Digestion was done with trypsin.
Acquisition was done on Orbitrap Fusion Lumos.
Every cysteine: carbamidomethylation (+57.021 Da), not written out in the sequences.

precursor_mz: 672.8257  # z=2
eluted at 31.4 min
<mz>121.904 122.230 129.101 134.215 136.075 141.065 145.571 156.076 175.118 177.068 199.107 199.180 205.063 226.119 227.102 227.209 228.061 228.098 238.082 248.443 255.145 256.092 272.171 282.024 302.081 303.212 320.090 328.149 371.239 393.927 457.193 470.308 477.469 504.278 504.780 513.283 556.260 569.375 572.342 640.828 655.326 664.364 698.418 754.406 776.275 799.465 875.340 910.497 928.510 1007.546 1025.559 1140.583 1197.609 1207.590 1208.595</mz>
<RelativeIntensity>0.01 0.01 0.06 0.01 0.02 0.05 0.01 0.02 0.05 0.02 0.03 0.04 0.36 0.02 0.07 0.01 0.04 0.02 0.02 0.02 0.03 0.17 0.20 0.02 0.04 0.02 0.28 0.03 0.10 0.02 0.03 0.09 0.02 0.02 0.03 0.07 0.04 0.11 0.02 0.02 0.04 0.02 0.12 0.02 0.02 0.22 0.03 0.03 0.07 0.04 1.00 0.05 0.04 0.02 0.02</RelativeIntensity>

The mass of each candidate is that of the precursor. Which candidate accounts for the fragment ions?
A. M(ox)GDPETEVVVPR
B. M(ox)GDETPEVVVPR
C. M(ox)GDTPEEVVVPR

A, namely M(ox)GDPETEVVVPR. How many b and y ions match? 16 for A, 14 for B and 14 for C.

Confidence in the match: very high, 99%
Annotation: b2-CH4SO = 141.07, y1 = 175.12, a2 = 177.07, int. PE-CO = 199.11, b2 = 205.06, int. PE = 227.10, y2-NH3 = 255.15, b3-CH4SO = 256.09, y2 = 272.17, b3-H2O = 302.08, b3 = 320.09, int. PET = 328.15, y3 = 371.24, int. PETE = 457.19, y4 = 470.31, y9-H2O 2+ = 504.28, y9-H2O 2+ isotope = 504.78, y9 2+ = 513.28, int. PETEV = 556.26, y5 = 569.38, parent-CH4SO 2+ = 640.83, int. PETEVV = 655.33, y6 = 698.42, b7 = 776.28, y7 = 799.47, b8 = 875.34, y8-H2O = 910.50, y8 = 928.51, y9-H2O = 1007.55, y9 = 1025.56, y10 = 1140.58, y11 = 1197.61